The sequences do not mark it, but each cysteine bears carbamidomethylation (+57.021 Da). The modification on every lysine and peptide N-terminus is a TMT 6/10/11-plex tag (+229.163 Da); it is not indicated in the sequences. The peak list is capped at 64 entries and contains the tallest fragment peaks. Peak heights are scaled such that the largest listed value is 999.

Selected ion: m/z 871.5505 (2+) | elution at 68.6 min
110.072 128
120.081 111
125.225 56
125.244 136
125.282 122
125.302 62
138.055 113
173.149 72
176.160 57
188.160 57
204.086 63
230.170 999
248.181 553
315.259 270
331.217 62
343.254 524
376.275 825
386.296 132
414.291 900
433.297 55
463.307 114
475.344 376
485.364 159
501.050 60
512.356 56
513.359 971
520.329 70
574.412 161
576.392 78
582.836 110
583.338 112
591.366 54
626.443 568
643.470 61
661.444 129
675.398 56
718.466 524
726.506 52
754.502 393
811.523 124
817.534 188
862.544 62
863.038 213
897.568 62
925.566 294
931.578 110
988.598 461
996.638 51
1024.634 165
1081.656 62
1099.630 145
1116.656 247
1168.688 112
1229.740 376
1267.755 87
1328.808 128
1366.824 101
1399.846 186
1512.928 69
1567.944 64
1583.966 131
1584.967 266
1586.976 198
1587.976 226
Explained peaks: y1 (376.275), y2 (475.344), y3 (574.412), y4 (661.444), y5 (718.466), y6 (817.534), y7 (931.578), y8 (988.598), y9 (1116.656), y10 (1229.740), y11 (1328.808), y12 (1399.846), b1 (343.254), b2 (414.291), b3 (513.359), b4 (626.443), b5 (754.502), b6 (811.523), b7 (925.566), b8 (1024.634), b9 (1081.656), b10 (1168.688), b11 (1267.755), b12 (1366.824), y9-NH3 (1099.630), a1 (315.259), a2 (386.296), a3 (485.364), a5 (726.506), a7 (897.568), a8 (996.638), precursor-H2O^2+ (862.544), precursor-NH3^2+ (863.038), whole tag (230.170)
Interpretation: LAVLQGNVGSVVK
Match confidence: firm, 99%
PTMs: only the fixed ones
Formula: C73[13C]8H142N18[15N]2O21
Explained intensity: 75%
Organism: Gadus morhua
Measured neutral mass: 1741.086 Da
Stretches of unproven order: none

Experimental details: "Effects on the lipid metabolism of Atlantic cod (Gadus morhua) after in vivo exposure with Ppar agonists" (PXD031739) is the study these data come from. The sample derives from Gadus morhua. Sample details: material: liver. For digestion, trypsin was used. Run on Q Exactive, fragmented with HCD.